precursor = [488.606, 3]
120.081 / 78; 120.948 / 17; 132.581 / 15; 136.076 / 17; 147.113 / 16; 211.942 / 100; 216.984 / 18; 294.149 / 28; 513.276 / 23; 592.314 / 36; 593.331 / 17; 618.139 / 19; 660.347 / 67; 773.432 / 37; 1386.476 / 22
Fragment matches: y1 = 147.11 | y2 = 294.15 | y5 = 592.31 | b5 = 513.28 | b6 = 660.35 | b7 = 773.43 | imm(F) = 120.08
Possible peptides:
* DRAIGFLVGQIM[Oxidation]K, 0.99
PTMs: oxidation on M12
Formula: C65H110N18O18S
Share of listed intensity explained: 56%
Bond coverage: 6 of 12
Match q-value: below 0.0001
From protein: Aspartyl/glutamyl-tRNA(Asn/Gln) amidotransferase subunit B (gatB, O30509)
Residues: 442-454
Species: Bacillus subtilis

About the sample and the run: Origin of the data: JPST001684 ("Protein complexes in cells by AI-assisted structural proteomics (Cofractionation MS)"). Species of origin: Bacillus subtilis subsp. subtilis str. 168. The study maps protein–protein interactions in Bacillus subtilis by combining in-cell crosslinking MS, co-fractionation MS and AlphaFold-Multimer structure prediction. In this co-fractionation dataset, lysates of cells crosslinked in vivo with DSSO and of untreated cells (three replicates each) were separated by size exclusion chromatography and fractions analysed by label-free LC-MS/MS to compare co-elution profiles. Sample details: strain: 168. Digestion of the proteins employed trypsin. Which instrument? Q Exactive.